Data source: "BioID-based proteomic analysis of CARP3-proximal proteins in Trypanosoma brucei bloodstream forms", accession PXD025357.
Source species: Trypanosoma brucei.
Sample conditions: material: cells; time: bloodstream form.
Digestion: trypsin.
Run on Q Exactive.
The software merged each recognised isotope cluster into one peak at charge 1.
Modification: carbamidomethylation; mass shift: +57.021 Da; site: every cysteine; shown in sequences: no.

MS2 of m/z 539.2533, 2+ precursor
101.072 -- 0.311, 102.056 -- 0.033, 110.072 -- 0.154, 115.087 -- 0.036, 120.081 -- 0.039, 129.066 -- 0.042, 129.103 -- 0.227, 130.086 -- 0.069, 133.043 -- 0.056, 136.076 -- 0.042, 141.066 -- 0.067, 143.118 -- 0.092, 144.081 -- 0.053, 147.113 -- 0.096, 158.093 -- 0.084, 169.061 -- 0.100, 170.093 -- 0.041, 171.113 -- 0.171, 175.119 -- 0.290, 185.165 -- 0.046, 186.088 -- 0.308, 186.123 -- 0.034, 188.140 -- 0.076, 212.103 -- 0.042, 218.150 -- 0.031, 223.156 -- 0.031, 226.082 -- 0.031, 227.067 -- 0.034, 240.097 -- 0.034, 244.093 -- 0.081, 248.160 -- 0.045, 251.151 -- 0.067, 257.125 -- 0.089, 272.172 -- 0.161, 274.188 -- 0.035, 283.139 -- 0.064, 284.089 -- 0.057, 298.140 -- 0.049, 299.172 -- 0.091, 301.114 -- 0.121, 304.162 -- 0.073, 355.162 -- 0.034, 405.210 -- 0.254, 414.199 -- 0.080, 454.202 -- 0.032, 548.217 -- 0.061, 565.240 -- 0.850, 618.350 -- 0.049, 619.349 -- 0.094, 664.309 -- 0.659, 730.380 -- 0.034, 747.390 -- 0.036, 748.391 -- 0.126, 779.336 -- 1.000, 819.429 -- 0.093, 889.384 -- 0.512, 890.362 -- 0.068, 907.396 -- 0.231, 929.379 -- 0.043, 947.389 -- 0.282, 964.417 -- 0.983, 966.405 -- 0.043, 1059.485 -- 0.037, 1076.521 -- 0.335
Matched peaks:
- y6, 779.34
- y8, 964.42
- y4, 565.24
- y5, 664.31
- y7-H2O, 889.38
- Imm-Q, 101.07
- int(GQ), 186.09
- y1, 175.12
- y8-NH3, 947.39
- y3, 405.21
- y7, 907.40
- b2, 171.11
- int(GQD), 301.11
- a2, 143.12
- b3, 299.17
- y1-NH3, 158.09
- int(QD), 244.09
- b4, 414.20
- y2, 304.16
- y7-NH3, 890.36
- y4-NH3, 548.22
- Imm-C(cam), 133.04
- Imm-E, 102.06
- y7²⁺, 454.20
Candidates, best first:
- LGQDVCTER [99%]
Molecular formula: C42H72N14O17S
Theoretical neutral mass: 1076.4921 Da
Explained intensity: 70%
Precursor neutral mass: 1076.492 Da
Residues the ladder does not order: none